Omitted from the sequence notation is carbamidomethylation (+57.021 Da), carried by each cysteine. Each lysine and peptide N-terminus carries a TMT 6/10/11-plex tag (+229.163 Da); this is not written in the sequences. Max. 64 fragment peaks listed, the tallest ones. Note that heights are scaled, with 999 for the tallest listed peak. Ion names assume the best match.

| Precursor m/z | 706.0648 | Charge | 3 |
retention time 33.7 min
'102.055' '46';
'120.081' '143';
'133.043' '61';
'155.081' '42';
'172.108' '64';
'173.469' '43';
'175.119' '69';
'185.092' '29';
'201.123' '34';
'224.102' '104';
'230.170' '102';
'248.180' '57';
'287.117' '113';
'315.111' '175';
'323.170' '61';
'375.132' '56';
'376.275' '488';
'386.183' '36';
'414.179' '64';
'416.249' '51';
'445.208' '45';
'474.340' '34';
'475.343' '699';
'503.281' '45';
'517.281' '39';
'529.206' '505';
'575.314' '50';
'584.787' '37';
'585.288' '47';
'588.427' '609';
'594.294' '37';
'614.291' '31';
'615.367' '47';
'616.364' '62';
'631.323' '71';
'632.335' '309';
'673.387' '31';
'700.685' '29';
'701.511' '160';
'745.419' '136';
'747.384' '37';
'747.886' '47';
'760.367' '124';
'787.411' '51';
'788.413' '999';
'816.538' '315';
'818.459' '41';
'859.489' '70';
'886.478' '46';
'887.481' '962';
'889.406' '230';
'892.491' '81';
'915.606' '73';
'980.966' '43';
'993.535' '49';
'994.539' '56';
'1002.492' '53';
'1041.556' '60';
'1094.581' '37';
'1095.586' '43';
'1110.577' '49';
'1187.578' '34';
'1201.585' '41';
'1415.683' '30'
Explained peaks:
376.28  y1 +K
475.34  y2 +V
588.43  y3 +L
701.51  y4 +I
816.54  y5 +D
915.61  y6 +V
416.25  b1 +W
503.28  b2 +S
616.36  b3 +L
673.39  b4 +G
788.41  b5 +D
887.48  b6 +V
1041.56  b8 +PG
1201.59  b9 +C
1415.68  b11 +VD
859.49  a6
155.08  int(PG)
201.12  int(SL)
315.11  int(PGC)
375.13  int(CVD)
414.18  int(VPGC)
529.21  int(PGCVD)
133.04  immonium C(cam)
230.17  cleaved tag
Call: WSLGDVPGCVDILVK (firm)
Modified residues: only the fixed ones; Chemical formula: C91[13C]8H160N20[15N]2O26S; Calculated mass: 2115.1804 Da; Matched intensity: 68%; From protein: Coatomer subunit beta' (CTHT_0037490, G0S7Y9)

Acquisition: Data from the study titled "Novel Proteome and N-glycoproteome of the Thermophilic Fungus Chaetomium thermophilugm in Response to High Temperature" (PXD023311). The biological material was derived from Thermochaetoides thermophila. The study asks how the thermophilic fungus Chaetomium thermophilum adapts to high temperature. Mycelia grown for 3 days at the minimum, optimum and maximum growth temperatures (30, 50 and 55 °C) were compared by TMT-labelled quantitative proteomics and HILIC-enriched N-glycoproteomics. Conditions of this sample: strain: CGMCC 3.17990; material: mycelium; medium: CCM medium; time: 3 days growth; temperature: 30, 50 and 55 °C mixed in one TMT set; fraction: 12. enzyme=trypsin. Fragmentation: HCD; instrument: Q Exactive Plus.